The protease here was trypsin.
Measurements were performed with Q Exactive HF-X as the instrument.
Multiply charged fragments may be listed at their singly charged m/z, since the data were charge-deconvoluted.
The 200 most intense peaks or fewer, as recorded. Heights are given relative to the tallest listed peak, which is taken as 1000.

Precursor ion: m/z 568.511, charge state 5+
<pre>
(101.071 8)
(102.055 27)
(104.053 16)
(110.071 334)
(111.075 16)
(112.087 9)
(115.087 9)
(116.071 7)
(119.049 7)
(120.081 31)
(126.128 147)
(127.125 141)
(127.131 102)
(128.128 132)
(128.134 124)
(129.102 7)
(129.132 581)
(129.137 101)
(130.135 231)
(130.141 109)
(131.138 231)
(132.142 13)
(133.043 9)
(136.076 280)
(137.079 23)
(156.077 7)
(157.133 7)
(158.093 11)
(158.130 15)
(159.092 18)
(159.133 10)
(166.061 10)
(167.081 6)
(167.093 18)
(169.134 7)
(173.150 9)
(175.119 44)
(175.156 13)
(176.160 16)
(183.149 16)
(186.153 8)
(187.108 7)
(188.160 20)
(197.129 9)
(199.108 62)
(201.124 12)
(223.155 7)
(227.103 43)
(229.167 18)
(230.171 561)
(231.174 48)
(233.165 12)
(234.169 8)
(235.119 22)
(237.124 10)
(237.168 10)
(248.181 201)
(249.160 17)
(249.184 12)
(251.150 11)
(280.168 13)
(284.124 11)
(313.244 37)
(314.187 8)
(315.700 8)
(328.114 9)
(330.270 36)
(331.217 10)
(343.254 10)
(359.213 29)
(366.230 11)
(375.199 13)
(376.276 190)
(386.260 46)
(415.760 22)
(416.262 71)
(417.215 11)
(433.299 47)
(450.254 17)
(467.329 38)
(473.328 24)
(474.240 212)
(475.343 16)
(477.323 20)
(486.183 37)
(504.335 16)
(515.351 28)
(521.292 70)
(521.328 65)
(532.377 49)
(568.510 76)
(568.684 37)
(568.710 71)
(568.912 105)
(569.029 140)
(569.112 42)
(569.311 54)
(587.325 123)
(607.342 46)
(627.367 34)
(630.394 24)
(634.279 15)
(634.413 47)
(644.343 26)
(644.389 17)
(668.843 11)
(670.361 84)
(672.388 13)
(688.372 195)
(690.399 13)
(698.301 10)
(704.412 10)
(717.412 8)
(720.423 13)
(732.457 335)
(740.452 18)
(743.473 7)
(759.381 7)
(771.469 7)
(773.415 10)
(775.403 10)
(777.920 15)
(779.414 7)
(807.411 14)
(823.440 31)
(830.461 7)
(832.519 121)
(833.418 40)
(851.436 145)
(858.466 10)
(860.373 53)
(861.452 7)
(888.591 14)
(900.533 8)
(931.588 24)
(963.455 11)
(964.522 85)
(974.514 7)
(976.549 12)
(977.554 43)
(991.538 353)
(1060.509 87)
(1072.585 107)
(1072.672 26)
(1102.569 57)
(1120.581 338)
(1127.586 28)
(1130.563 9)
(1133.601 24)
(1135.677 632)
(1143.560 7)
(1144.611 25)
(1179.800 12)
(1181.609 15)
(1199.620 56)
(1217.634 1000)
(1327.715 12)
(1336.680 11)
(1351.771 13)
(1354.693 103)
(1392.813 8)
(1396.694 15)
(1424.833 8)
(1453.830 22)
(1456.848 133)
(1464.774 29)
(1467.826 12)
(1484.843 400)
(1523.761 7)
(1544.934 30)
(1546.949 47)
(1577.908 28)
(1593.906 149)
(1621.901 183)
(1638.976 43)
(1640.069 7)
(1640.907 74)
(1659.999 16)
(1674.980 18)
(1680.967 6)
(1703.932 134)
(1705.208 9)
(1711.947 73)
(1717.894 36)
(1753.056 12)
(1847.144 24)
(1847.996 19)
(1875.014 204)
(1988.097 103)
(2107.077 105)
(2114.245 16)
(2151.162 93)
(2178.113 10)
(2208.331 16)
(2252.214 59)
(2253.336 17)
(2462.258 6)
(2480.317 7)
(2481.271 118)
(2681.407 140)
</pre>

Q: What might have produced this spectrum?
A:
1. [TMT6plex]-EDITYLYK[TMT6plex]HPEGSDAERK[TMT6plex] 0.99

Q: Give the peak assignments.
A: 102.06 [imm. E]; 110.07 [imm. H]; 111.08 [imm. H isotope]; 112.09 [imm. R-NH3]; 126.13 [tag reporter]; 127.13 [tag reporter]; 127.13 [tag reporter]; 128.13 [tag reporter]; 128.13 [tag reporter]; 129.13 [tag reporter]; 129.14 [tag reporter]; 130.14 [tag reporter]; 130.14 [tag reporter]; 131.14 [tag reporter]; 132.14 [tag reporter isotope]; 136.08 [imm. Y]; 137.08 [imm. Y isotope]; 199.11 [internal PE-CO]; 227.10 [internal PE]; 230.17 [tag ion]; 231.17 [tag ion isotope]; 235.12 [internal HP]; 284.12 [internal PEG]; 331.22 [y3++]; 359.21 [b1]; 376.28 [y1]; 474.24 [b2]; 486.18 [internal PEGSD]; 515.35 [y2-NH3]; 521.33 [internal YK[TMT6plex]]; 532.38 [y2]; 568.51 [precursor^5]; 568.71 [precursor^5 isotope]; 568.91 [precursor^5 2nd isotope]; 569.11 [precursor^5 3rd isotope]; 587.33 [b3]; 634.41 [internal LYK[TMT6plex]]; 644.39 [y3-NH3]; 668.84 [y10-H2O++]; 670.36 [b4-H2O]; 688.37 [b4]; 732.46 [y4]; 771.47 [internal LYK[TMT6plex]H]; 823.44 [a5]; 830.46 [y5-NH3]; 833.42 [b5-H2O]; 851.44 [b5]; 964.52 [b6]; 974.51 [y7-NH3]; 991.54 [y7]; 1102.57 [y8-H2O]; 1120.58 [y8]; 1127.59 [b7]; 1199.62 [y9-H2O]; 1217.63 [y9]; 1336.68 [y10-H2O]; 1354.69 [y10]; 1456.85 [a8]; 1467.83 [b8-NH3]; 1484.84 [b8]; 1593.91 [a9]; 1621.90 [b9]; 1711.95 [y11]; 1848.00 [b11]; 1875.01 [y12]; 1988.10 [y13]; 2107.08 [b14]; 2151.16 [y14]; 2178.11 [b15]; 2252.21 [y15]; 2480.32 [y17]

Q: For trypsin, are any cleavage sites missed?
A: 2 in total, after K8 and R17.

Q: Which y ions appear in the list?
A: y1, y2, y3, y4, y7, y8, y9, y10, y11, y12, y13, y14, y15 and y17.

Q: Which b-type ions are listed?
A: b1, b2, b3, b4, b5, b6, b7, b8, b9, b11, b14 and b15.